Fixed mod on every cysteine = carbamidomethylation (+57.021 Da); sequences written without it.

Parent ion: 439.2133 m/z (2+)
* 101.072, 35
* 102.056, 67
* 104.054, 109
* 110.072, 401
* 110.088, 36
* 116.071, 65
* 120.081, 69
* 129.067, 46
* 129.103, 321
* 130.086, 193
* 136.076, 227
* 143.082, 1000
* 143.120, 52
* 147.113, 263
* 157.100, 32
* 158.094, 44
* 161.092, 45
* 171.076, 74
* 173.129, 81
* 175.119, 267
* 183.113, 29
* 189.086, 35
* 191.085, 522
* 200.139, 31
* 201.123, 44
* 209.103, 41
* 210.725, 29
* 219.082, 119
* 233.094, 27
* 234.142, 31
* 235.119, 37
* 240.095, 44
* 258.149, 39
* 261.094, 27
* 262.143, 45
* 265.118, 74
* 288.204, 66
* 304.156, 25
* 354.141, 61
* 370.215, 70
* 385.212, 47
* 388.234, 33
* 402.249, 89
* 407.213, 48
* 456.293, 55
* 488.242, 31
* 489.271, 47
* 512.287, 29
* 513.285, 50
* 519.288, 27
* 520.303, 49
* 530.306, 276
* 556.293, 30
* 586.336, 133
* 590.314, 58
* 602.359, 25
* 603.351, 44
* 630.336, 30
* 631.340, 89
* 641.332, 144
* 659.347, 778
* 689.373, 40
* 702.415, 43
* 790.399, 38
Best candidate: SMEQNLR
Reliability: 99%
Close rivals: -
Modifications: none; Elemental formula: C34H60N12O13S; Monoisotopic mass: 876.4124 Da; Precursor error: -0.3 ppm; Intensity explained: 37%; Cleavages seen: 6 of 6; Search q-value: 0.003; Taxon: Rattus norvegicus; Measured neutral mass: 876.412 Da
Labelled peaks:
* 101.072, 35 <Q immonium>
* 102.056, 67 <E immonium>
* 104.054, 109 <M immonium>
* 110.072, 401 <?>
* 110.088, 36 <?>
* 116.071, 65 <?>
* 120.081, 69 <?>
* 129.067, 46 <?>
* 129.103, 321 <?>
* 130.086, 193 <?>
* 136.076, 227 <?>
* 143.082, 1000 <?>
* 143.120, 52 <?>
* 147.113, 263 <?>
* 157.100, 32 <?>
* 158.094, 44 <y1-NH3>
* 161.092, 45 <?>
* 171.076, 74 <?>
* 173.129, 81 <?>
* 175.119, 267 <y1>
* 183.113, 29 <?>
* 189.086, 35 <?>
* 191.085, 522 <a2>
* 200.139, 31 <?>
* 201.123, 44 <?>
* 209.103, 41 <?>
* 210.725, 29 <?>
* 219.082, 119 <b2>
* 233.094, 27 <?>
* 234.142, 31 <?>
* 235.119, 37 <?>
* 240.095, 44 <?>
* 258.149, 39 <?>
* 261.094, 27 <?>
* 262.143, 45 <?>
* 265.118, 74 <?>
* 288.204, 66 <y2>
* 304.156, 25 <?>
* 354.141, 61 <?>
* 370.215, 70 <?>
* 385.212, 47 <?>
* 388.234, 33 <?>
* 402.249, 89 <y3>
* 407.213, 48 <?>
* 456.293, 55 <?>
* 488.242, 31 <?>
* 489.271, 47 <?>
* 512.287, 29 <?>
* 513.285, 50 <y4-NH3>
* 519.288, 27 <?>
* 520.303, 49 <?>
* 530.306, 276 <y4>
* 556.293, 30 <?>
* 586.336, 133 <?>
* 590.314, 58 <?>
* 602.359, 25 <?>
* 603.351, 44 <?>
* 630.336, 30 <?>
* 631.340, 89 <?>
* 641.332, 144 <y5-H2O>
* 659.347, 778 <y5>
* 689.373, 40 <?>
* 702.415, 43 <?>
* 790.399, 38 <y6>

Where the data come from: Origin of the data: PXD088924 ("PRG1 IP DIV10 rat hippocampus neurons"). The sample was prepared from Rattus norvegicus. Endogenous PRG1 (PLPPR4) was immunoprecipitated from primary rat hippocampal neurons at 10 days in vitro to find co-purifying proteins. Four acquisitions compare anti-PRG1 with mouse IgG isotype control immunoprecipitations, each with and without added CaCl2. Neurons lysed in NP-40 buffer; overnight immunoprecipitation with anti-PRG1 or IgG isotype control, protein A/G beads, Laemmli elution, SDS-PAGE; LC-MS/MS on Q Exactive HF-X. The peptides come from proteins digested with trypsin. Data were collected on Q Exactive HF-X. Note that fragments of known charge are reported as if singly charged.